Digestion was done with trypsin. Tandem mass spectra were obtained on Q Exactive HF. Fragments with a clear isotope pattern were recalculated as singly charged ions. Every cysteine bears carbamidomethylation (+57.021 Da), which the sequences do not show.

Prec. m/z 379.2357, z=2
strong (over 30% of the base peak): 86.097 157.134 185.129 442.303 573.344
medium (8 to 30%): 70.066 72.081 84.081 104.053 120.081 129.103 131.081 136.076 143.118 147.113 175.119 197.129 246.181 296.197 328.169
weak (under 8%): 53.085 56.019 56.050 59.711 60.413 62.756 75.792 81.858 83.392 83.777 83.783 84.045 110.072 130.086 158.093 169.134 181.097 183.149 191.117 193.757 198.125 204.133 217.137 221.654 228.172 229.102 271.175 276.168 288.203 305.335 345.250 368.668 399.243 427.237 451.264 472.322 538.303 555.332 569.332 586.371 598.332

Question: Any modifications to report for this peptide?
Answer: The answer is no.

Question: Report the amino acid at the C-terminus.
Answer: It is lysine (K).

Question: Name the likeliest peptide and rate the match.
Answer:
- AIMPVVK, 0.98

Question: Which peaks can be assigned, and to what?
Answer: y1+ 147.113; y2+ 246.181; y3+ 345.250; y4+ 442.303; y4++ 221.654; y5+ 573.344; b2+ 185.129; y1-H2O+ 129.103; y1-NH3+ 130.086; y2-H2O+ 228.172; a2+ 157.134; internal-PV-CO 169.134; internal-PV 197.129; internal-MP 229.102; internal-PVV 296.197; internal-MPV 328.169; internal-MPVV 427.237; P immonium 70.066; V immonium 72.081; K-NH3 immonium 84.081; L/I immonium 86.097; M immonium 104.053

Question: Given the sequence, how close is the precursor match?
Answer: The expected m/z is 379.2357, making the error +0.1 ppm.

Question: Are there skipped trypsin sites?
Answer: No site was missed.